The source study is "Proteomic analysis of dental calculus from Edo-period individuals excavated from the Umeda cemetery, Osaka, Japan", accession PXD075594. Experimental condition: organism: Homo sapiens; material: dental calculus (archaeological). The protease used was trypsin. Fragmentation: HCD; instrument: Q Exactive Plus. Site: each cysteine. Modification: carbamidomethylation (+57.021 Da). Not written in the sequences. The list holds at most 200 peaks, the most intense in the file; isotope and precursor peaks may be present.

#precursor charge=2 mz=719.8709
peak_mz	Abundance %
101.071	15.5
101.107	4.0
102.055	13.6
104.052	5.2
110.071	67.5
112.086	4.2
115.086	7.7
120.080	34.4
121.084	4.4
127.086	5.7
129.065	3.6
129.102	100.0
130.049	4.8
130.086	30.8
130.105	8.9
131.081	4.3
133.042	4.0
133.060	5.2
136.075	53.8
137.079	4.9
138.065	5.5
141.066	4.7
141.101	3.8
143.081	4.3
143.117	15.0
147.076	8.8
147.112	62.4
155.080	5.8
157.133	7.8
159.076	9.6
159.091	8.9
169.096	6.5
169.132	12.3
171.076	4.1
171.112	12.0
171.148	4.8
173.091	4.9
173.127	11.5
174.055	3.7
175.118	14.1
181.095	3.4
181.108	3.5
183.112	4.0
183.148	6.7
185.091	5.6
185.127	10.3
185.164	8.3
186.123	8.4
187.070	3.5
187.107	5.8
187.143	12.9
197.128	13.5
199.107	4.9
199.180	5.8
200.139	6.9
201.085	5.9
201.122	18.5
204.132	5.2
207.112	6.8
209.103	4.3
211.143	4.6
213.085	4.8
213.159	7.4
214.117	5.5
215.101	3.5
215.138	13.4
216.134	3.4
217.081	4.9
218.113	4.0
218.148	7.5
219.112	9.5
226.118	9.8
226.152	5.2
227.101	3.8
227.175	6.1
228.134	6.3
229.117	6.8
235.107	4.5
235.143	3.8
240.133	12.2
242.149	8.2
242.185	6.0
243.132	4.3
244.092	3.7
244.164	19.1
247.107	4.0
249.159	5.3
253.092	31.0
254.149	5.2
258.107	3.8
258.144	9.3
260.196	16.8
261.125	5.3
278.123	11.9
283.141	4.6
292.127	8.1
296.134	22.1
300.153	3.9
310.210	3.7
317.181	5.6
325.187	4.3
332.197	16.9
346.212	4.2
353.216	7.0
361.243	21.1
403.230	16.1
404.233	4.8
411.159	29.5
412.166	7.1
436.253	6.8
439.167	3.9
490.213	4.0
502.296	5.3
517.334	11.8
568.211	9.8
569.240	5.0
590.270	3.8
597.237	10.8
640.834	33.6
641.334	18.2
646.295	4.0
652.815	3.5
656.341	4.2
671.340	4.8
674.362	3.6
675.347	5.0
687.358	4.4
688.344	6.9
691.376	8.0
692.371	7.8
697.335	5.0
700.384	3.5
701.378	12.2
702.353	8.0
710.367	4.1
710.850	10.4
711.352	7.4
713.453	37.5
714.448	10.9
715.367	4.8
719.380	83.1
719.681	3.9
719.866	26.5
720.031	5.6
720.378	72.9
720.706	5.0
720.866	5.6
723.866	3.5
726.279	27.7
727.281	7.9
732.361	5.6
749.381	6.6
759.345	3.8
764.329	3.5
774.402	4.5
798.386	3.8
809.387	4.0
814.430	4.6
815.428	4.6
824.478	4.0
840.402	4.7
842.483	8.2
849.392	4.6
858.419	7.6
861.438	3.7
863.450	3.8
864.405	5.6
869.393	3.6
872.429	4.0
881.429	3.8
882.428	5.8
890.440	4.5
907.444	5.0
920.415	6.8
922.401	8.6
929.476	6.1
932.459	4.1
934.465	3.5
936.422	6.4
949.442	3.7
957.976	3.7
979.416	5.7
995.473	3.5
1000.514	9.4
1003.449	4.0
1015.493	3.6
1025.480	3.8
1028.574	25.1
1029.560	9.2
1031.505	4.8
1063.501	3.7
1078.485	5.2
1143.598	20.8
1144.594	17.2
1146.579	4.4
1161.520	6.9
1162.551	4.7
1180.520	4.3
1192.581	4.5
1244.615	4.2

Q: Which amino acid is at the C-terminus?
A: Lysine (K)

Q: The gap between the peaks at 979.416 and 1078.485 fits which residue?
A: Spacing 99.069 -> valine (V), residue mass 99.068.

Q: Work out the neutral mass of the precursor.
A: 1437.727 Da. Working: subtract the proton mass 1.00728 from the m/z, then multiply by 2.

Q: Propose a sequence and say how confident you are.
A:
1) SAHDWEPVGVTLK (99%)

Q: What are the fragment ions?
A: 147.11 [y1], 260.20 [y2], 361.24 [y3], 517.33 [y5], 713.45 [y7], 1028.57 [y9], 1143.60 [y10], 640.83 [y11²⁺], 159.08 [b2], 296.13 [b3], 411.16 [b4], 597.24 [b5], 726.28 [b6], 922.40 [b8], 979.42 [b9], 490.21 [b9²⁺], 1078.49 [b10], 590.27 [b11²⁺], 129.10 [y1-H2O], 130.09 [y1-NH3], 242.19 [y2-H2O], 824.48 [y8-H2O], 141.07 [b2-H2O], 278.12 [b3-H2O], 1161.52 [b11-H2O], 131.08 [a2], 569.24 [a5], 719.87 [parent²⁺], 240.13 [internal-GVT-H2O], 254.15 [internal-PVG], 258.14 [internal-GVT], 353.22 [internal-PVGV], 439.17 [internal-HDW], 568.21 [internal-HDWE], 101.11 [imm. K], 102.06 [imm. E], 110.07 [imm. H], 159.09 [imm. W], 130.11 [y1-H2O+i], 412.17 [b4+i], 641.33 [y11²⁺+i], 727.28 [b6+i], 1144.59 [y10+i]

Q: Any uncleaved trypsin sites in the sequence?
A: The peptide contains none.

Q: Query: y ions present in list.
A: y1, y2, y3, y5, y7, y9, y10 and y11.

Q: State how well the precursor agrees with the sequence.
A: The calculated value is m/z 719.8699, and the resulting error is +1.4 ppm.

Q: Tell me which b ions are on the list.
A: b2, b3, b4, b5, b6, b8, b9, b10 and b11.